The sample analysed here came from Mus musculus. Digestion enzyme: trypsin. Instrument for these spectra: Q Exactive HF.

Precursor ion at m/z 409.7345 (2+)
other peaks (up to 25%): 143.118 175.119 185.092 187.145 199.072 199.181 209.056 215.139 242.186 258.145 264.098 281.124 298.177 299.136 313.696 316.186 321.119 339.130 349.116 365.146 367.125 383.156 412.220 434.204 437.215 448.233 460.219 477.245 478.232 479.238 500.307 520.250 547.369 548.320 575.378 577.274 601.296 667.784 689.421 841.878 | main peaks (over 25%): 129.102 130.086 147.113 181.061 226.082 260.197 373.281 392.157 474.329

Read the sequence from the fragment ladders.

At charge 2+, a precursor m/z of 409.7345 gives a neutral mass of 817.454 Da.

The y series goes from the C-terminus, and its starting value is water plus a proton (19.018):
y1 147.113: +128.095 = K
y2 260.197: +113.084 = L/I
y3 373.281: +113.084 = L/I
y4 474.329: +101.048 = T
y5 575.378: +101.049 = T
y6 689.421: +114.043 = N
Gap from the last y ion to MH+: 129.04 = E

Match: ENTTLLK, calculated mass 817.455 Da. The ladders do not distinguish L from I.

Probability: 0.99
Peak annotations: 147.113 -> y1, 260.197 -> y2, 373.281 -> y3, 474.329 -> y4, 575.378 -> y5, 689.421 -> y6, 129.102 -> y1-H2O, 130.086 -> y1-NH3, 242.186 -> y2-H2O, 226.082 -> b2-H2O, 187.145 -> int TL-CO, 215.139 -> int TL, 298.177 -> int TTL-H2O, 316.186 -> int TTL